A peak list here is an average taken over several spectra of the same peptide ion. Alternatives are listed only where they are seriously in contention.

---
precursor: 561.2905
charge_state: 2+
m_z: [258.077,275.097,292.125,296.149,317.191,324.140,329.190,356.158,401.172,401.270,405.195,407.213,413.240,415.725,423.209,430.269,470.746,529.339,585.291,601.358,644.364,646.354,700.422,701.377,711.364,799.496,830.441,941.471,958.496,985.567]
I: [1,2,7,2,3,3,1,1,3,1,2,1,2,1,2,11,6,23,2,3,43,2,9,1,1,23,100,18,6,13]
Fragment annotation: 275.10 is b2-NH3 | 292.13 is b2 | 317.19 is y3 | 401.17 is internal-WDV | 407.21 is y7-NH3++ | 415.73 is y7++ | 430.27 is y4 | 470.75 is y8-H2O++ | 529.34 is y5 | 644.36 is y6 | 830.44 is y7 | 941.47 is y8-NH3 | 958.50 is y8
Putative peptide: YQWDVLAAR
Probability: 0.99
Also possible: nothing close
Elemental formula: C52H76N14O14
Calculated monoisotopic mass: 1120.5665 Da
Intensity explained: 76%
Cleavages seen: 6 of 8
Order not shown by the fragments: A7-R9

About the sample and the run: The sample was taken from Zea mays. Ions fragmented via CID.